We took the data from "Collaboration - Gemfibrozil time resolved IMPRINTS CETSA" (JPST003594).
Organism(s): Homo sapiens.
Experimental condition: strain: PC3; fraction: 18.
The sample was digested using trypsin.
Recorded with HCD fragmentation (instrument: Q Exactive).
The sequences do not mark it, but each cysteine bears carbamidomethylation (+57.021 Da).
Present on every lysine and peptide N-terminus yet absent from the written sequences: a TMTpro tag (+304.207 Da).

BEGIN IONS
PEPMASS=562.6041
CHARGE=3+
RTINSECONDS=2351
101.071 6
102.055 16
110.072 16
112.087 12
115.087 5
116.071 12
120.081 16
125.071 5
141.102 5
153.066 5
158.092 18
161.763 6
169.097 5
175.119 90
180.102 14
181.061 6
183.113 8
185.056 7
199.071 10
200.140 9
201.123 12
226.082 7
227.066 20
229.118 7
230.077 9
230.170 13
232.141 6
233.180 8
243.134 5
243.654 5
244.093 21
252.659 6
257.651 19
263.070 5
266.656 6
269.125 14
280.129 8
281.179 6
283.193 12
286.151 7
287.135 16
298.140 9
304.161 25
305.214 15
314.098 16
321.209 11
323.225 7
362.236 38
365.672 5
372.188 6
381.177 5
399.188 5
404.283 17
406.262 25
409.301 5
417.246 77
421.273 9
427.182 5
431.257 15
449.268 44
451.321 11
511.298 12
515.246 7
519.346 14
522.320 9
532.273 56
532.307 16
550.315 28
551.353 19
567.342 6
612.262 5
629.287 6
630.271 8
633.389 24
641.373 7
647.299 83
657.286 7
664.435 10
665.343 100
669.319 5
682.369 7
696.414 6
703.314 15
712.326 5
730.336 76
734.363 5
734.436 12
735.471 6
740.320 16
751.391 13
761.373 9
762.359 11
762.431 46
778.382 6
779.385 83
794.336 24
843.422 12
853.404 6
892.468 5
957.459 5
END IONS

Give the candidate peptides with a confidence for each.
  GSTDNLM(ox)DDIER	99%

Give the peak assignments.
mz,ion
665.34,b4
175.12,y1
647.30,y5
779.39,b5
417.25,y3
730.34,y6-CH4SO
532.27,y4
449.27,b2
362.24,b1
550.32,b3
304.16,y2
794.34,y6
158.09,y1-NH3
102.06,imm(E)
532.31,b3-H2O
287.14,y2-NH3
431.26,b2-H2O
305.21,cleaved tag
751.39,a5
843.42,y7-CH4SO
112.09,imm(R-NH3)
201.12,int. DI-CO
762.36,b5-NH3
421.27,a2
230.08,int. DN
522.32,a3
761.37,b5-H2O
630.27,y5-NH3
515.25,y4-NH3
229.12,int. DI
286.15,y2-H2O
629.29,y5-H2O
243.13,int. IE
892.47,b6
263.07,int. M(ox)D
957.46,y8-CH4SO

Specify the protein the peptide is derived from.
T-complex protein 1 subunit theta (CCT8, P50990), residues 379 to 390.